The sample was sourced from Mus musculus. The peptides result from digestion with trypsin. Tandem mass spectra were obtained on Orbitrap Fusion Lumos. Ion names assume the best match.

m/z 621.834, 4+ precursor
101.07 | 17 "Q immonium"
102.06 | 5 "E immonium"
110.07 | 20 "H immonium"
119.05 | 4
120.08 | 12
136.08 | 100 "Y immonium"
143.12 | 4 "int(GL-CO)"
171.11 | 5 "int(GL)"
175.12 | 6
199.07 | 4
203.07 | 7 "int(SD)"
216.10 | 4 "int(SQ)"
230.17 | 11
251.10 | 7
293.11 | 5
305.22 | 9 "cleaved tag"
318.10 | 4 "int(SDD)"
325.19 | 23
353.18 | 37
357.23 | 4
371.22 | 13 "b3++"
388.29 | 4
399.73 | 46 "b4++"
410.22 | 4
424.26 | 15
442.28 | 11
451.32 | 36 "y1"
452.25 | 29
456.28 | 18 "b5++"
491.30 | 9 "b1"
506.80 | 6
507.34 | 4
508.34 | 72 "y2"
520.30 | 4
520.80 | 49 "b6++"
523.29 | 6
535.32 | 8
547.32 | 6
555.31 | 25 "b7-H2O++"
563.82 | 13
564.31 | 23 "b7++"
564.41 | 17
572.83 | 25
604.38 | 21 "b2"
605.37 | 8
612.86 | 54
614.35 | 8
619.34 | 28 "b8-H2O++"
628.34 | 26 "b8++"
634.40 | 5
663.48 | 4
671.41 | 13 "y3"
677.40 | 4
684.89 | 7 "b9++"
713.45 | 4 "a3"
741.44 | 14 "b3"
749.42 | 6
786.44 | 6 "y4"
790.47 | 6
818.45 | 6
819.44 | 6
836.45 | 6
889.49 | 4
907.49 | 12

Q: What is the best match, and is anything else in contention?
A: [TMTpro]-WLHGLESQIQSDDYGK[TMTpro] [99%]
Likely co-fragmented peptide: [TMTpro]-MVVDSAYEVIK[TMTpro]/3 at m/z 621.36, with 535.32 is b2, 564.41 is y2, 634.40 is b3, 663.48 is y3, 749.42 is b4, 836.45 is b5, 907.49 is b6